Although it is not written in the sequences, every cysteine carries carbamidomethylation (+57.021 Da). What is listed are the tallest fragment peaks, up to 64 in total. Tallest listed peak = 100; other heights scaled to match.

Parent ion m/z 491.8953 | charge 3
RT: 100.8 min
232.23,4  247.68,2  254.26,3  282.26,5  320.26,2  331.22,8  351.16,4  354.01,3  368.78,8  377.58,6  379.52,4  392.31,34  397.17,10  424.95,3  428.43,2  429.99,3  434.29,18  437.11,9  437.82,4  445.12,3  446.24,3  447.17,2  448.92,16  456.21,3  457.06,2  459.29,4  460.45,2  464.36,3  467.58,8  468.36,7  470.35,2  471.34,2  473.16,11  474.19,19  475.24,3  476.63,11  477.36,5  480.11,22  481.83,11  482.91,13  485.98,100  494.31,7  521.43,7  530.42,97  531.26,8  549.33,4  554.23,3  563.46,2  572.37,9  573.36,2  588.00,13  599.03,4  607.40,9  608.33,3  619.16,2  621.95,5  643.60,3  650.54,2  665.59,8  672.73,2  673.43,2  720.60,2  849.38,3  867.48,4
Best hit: EGLDWDLIYVGR and a calcium ion in place of two protons (+37.947 Da), position not fixed by the fragments
P(correct): 90%
Taxon: Rattus norvegicus
Peak labels:
m/z 232.23: y2
m/z 331.22: y3
m/z 494.31: y4
m/z 607.40: y5
m/z 720.60: y6
m/z 437.11: y7^2
m/z 530.42: y8^2
m/z 588.00: y9^2
m/z 867.48: b7
m/z 434.29: b7^2
m/z 572.37: b9^2
m/z 397.17: b4-H2O
m/z 481.83: b8-H2O^2
m/z 485.98: parent-H2O^3
m/z 608.33: y5+i

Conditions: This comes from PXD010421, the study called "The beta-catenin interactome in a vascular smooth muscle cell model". Sampled organism(s): Rattus norvegicus. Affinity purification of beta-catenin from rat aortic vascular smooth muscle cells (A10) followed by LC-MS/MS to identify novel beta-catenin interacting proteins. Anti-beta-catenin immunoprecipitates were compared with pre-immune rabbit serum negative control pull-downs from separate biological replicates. Sample conditions: strain: A10 (ATCC CRL-1476); material: aortic vascular smooth muscle cells; medium: high glucose DMEM with 10% fetal bovine serum; treatment: anti-beta-catenin antibody pull-down; extract: immunoprecipitate eluate. For digestion, trypsin was used. Data were collected with CID fragmentation on LTQ Orbitrap Elite. Expect fragment mass errors of up to 0.5 m/z.